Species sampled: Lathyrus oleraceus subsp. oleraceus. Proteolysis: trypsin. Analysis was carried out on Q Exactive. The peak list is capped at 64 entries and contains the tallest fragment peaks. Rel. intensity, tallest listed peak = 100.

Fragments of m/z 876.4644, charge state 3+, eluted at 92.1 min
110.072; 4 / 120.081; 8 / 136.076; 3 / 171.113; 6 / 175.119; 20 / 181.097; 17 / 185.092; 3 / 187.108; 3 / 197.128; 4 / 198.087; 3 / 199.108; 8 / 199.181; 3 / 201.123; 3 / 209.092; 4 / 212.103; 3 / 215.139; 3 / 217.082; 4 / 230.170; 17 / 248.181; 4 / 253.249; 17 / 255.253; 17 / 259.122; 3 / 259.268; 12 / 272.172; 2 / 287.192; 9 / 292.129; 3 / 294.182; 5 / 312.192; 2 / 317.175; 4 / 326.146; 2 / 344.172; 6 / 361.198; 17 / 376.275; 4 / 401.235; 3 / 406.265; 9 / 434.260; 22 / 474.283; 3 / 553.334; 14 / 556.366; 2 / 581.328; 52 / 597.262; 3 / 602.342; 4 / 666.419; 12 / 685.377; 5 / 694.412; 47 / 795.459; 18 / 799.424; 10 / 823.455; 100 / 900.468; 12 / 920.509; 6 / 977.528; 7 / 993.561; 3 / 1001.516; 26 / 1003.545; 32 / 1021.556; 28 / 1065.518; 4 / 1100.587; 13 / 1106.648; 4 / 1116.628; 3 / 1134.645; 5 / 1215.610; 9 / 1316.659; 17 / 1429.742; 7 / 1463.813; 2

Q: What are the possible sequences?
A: (+229.16)-GFFIEPTIITDVTTNM(+15.99)QIWR (confidence 99%)

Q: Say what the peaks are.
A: y1 +R = 175.119, y2 +W = 361.198, y3 +I = 474.283, y4 +Q = 602.342, y8 = 1065.518, b1 +(+229.16)-G = 287.192, b2 +F = 434.260, b3 +F = 581.328, b4 +I = 694.412, b5 +E = 823.455, b6 +P = 920.509, b7 +T = 1021.556, b8 +I = 1134.645, y2-NH3 = 344.172, y5-CH4SO = 685.377, y6-CH4SO = 799.424, y7-CH4SO = 900.468, y8-CH4SO = 1001.516, y9-CH4SO = 1100.587, y10-CH4SO = 1215.610, y11-CH4SO = 1316.659, y12-CH4SO = 1429.742, b7-H2O = 1003.545, b8-H2O = 1116.628, a2 = 406.265, a3 = 553.334, a4 = 666.419, a5 = 795.459, a7 = 993.561, a8 = 1106.648, internal-PT-CO = 171.113, internal-PT-H2O = 181.097, internal-TI-H2O = 197.128, internal-PT = 199.108, internal-VT = 201.123, internal-TI = 215.139, internal-TD = 217.082, internal-PTI-H2O = 294.182, internal-PTI = 312.192, immonium F = 120.081, intact tag = 230.170

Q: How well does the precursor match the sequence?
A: With a calculated m/z of 876.4629, the error comes to +1.7 ppm.

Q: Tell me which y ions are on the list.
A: y1, y2, y3, y4 and y8.

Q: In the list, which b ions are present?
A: b1, b2, b3, b4, b5, b6, b7 and b8.

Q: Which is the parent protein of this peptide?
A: Aminoaldehyde dehydrogenase 2, peroxisomal (AMADH2, Q93YB2, Pisum sativum), residues 372 to 391.